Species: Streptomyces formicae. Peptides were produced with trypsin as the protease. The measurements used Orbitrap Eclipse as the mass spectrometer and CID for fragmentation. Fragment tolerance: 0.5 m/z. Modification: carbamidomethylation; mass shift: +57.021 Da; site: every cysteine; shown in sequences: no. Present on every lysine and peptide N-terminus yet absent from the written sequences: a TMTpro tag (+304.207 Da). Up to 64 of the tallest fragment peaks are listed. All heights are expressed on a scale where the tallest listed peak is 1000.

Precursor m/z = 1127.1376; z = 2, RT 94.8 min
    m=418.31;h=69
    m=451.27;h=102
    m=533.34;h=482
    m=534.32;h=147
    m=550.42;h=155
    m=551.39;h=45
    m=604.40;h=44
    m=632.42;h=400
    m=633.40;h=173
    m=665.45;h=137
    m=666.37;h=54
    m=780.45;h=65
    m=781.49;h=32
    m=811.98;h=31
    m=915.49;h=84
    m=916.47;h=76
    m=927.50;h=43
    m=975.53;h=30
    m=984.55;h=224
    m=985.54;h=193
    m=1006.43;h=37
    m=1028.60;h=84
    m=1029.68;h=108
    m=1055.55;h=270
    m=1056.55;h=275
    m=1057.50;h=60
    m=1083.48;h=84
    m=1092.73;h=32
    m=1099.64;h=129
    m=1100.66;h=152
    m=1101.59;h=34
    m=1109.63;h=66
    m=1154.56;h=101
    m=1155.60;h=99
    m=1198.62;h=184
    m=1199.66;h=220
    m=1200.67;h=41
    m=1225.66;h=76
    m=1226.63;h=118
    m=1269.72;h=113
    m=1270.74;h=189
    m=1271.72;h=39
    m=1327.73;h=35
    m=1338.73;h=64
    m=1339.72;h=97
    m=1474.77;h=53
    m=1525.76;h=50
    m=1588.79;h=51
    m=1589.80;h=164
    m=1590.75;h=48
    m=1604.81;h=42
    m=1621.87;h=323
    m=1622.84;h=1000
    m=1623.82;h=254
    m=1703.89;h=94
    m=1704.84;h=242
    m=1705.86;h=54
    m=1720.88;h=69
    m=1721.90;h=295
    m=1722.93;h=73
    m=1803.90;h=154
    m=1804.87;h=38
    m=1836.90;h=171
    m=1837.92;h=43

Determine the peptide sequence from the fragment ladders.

The neutral mass calculated from the precursor m/z 1127.1376 and charge 2+ is 2252.261 Da.

Reading the y ions from the C-terminus, with water plus a proton (19.018) as the start:
y1 451.27: +432.25 = K(+304.21)
y2 550.42: +99.15 = V
y3 665.45: +115.03 = D
y4 780.45: +115.00 = D
y5 927.50: +147.05 = F
y6 984.55: +57.05 = G
y7 1055.55: +71.00 = A
y8 1154.56: +99.01 = V
y9 1225.66: +71.10 = A
y10 1338.73: +113.07 = L/I
y ion 1621.87: +283.14 = perhaps P + W (order unknown)
y ion 1720.88: +99.01 = V
Between the last y ion and the whole peptide (MH+): 532.39 = perhaps D + L/I, or E + V, or M + P, or N + N, after taking off the terminal +304.21 (order unknown)

b-ion series, N-terminus onward, starting at 1.007 (a proton):
b1 418.31: +417.30 = L/I with the terminal +304.21
b2 533.34: +115.03 = D
b3 632.42: +99.08 = V
b ion 915.49: +283.07 = perhaps P + W (order unknown)
b ion 1028.60: +113.11 = L/I
b ion 1099.64: +71.04 = A
b ion 1198.62: +98.98 = V
b ion 1269.72: +71.10 = A
b ion 1588.79: +319.07 = perhaps R + Y (order unknown)
b ion 1703.89: +115.10 = D
End of the b ladder to MH+ - H2O: 531.37 = perhaps K(+304.21) + V (order unknown)

That gives LDV<gap 283.07>LAVAGFDDVK; these steps do not settle the rest. Each L may be isoleucine.

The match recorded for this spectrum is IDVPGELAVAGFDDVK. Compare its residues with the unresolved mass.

PGE accounts for the 283.07 gap (calc. 283.117).
Its calculated mass is 2252.255 Da, and the precursor gives 2252.261.

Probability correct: 0.99
Fragment matches: b_1 418.31; y_1 451.27; b_2 533.34; b_2 isotope 534.32; y_2 550.42; y_2 isotope 551.39; a_3 604.40; b_3 632.42; b_3 isotope 633.40; y_3 665.45; y_3 isotope 666.37; y_4 780.45; y_4 isotope 781.49; b_6 915.49; y_5 927.50; y_6 984.55; b_7 1028.60; y_7 1055.55; b_8 1099.64; y_8 1154.56; b_9 1198.62; y_9 1225.66; b_10 1269.72; y_10 1338.73; b_13 1588.79; y_13-NH3 1604.81; y_13 1621.87; b_14 1703.89; y_14 1720.88